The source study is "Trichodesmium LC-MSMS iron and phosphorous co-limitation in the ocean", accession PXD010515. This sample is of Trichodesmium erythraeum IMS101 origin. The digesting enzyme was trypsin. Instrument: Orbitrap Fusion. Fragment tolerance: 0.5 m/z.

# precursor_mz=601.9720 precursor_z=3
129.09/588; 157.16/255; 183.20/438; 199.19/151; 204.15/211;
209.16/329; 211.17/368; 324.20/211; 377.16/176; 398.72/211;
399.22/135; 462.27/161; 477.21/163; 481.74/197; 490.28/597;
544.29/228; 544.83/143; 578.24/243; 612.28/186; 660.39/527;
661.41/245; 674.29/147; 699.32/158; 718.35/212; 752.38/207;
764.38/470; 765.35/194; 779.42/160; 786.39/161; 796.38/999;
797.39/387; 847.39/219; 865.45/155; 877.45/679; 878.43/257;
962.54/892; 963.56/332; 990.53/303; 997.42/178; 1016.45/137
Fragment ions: y7+ (796.38) | b5+ (490.28) | y1-H2O+ (129.09) | b7+ (660.39) | y7+ isotope (797.39) | b2+ (209.16) | b7+ isotope (661.41) | b11-H2O++ (544.29) | y7++ (398.72) | y5+ (612.28) | y9+ (997.42) | b4+ (377.16) | a5+ (462.27) | y7-NH3+ or a8+ (779.42) | y6+ (699.32) | y3++ (199.19)
Candidate: HAPAILGFSNPSTNSYK
How sure: almost certain, 99%
Elemental formula: C81H122N22O25
Monoisotopic mass: 1802.8951 Da
Mass error: -0.5 ppm
Share of listed intensity explained: 44%
Bond coverage: 9 of 16
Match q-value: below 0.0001
Residues whose order the peaks leave open: H1-A2, P3-A4, L6-G7, S9-N10, T13-N14, S15-K17